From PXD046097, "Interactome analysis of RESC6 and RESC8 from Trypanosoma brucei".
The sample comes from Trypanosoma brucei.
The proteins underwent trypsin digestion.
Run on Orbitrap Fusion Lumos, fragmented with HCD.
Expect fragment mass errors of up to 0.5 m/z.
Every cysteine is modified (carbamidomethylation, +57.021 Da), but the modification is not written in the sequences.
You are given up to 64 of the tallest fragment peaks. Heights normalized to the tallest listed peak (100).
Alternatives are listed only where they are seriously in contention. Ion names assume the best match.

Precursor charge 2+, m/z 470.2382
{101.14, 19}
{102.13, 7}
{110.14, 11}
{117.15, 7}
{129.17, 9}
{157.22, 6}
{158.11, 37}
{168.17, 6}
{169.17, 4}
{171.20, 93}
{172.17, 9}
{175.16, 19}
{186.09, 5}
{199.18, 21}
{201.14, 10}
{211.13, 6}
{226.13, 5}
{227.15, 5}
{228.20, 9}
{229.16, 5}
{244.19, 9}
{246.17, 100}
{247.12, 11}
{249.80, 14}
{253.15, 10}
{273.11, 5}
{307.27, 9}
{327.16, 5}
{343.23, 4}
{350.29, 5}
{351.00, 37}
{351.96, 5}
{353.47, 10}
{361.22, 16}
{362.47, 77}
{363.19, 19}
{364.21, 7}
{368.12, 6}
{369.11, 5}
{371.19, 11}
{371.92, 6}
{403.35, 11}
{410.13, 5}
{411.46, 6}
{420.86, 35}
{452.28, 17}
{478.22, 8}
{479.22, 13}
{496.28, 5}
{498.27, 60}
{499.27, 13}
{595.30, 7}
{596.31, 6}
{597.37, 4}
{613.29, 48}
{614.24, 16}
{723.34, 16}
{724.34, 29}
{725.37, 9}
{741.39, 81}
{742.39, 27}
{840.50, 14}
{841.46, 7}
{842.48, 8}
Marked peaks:
- y1, 175.16
- y2, 246.17
- y3, 361.22
- y4, 498.27
- y4(2+), 249.80
- y5, 613.29
- y5(2+), 307.27
- y6, 741.39
- y6(2+), 371.19
- y7, 840.50
- y7(2+), 420.86
- b2, 199.18
- b3, 327.16
- y1-H2O, 157.22
- y1-NH3, 158.11
- y2-H2O, 228.20
- y3-H2O, 343.23
- y5-H2O, 595.30
- y6-H2O, 723.34
- y6-NH3, 724.34
- a2, 171.20
- immonium H, 110.14
- y4 M+1, 499.27
- y5 M+1, 614.24
- y6-NH3 M+1, 725.37
- y6 M+1, 742.39
- y7 M+1, 841.46
Hits:
1) VVQDHDAR 0.99
Modified residues: none
Chemical formula: C38H62N14O14
Precursor mass error: +5.2 ppm
Matched intensity: 65%
Backbone bonds with an ion: 7 of 7
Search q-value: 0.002
Observed mass: 938.462 Da
Termini: one end was not made by the enzyme